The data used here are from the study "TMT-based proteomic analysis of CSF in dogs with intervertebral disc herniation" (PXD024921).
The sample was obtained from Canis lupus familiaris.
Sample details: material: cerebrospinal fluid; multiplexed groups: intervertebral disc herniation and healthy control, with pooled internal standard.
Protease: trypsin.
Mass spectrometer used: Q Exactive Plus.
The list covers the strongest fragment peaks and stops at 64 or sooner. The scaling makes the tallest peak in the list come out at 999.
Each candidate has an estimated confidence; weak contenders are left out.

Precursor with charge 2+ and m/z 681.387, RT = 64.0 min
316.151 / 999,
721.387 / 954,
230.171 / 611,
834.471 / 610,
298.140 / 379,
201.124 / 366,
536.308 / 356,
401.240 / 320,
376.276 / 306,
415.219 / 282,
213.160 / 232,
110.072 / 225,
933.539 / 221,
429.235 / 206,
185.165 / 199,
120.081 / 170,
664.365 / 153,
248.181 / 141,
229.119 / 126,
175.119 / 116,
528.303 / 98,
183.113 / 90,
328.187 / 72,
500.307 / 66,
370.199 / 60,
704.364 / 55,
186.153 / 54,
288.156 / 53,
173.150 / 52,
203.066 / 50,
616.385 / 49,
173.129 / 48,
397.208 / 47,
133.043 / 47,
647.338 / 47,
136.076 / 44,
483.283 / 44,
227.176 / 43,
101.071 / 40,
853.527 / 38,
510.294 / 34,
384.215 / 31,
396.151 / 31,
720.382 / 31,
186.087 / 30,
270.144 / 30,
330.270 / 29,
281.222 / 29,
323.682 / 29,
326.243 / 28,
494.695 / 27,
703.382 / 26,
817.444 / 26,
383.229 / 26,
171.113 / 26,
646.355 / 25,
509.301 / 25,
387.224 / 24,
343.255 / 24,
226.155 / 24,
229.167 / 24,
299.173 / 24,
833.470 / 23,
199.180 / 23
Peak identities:
y1 +K[TMT6plex]	376.28
y2 +C[Carbamidomethyl]	536.31
y3 +Q	664.37
y4 +G	721.39
y5 +I	834.47
y6 +V	933.54
b2 +LS	201.12
b3 +D	316.15
b4 +I	429.24
b5 +V	528.30
y3-H2O	646.36
y3-NH3	647.34
y4-NH3	704.36
y5-NH3	817.44
b2-H2O	183.11
b3-H2O	298.14
b5-H2O	510.29
a2	173.13
a3	288.16
a4	401.24
a5	500.31
internal-IG	171.11
internal-IV-CO	185.17
internal-GQ	186.09
internal-SD	203.07
internal-IV	213.16
internal-DI	229.12
internal-IGQ	299.17
internal-IVI	326.24
internal-DIV	328.19
internal-SDIV	415.22
imm. Q	101.07
imm. C(cam)	133.04
intact tag	230.17
Putative peptide: LSDIVIGQC[Carbamidomethyl]K[TMT6plex]
Assignment confidence: 99%
Mods: carbamidomethylation on C9 and a TMT 6/10/11-plex tag on K10
Elemental formula: C56[13C]4H105N14[15N]O18S
Monoisotopic mass: 1360.7587 Da
Explained intensity: 82%
Backbone bonds with an ion: 8 of 9
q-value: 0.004
Stretches of unproven order: L1-S2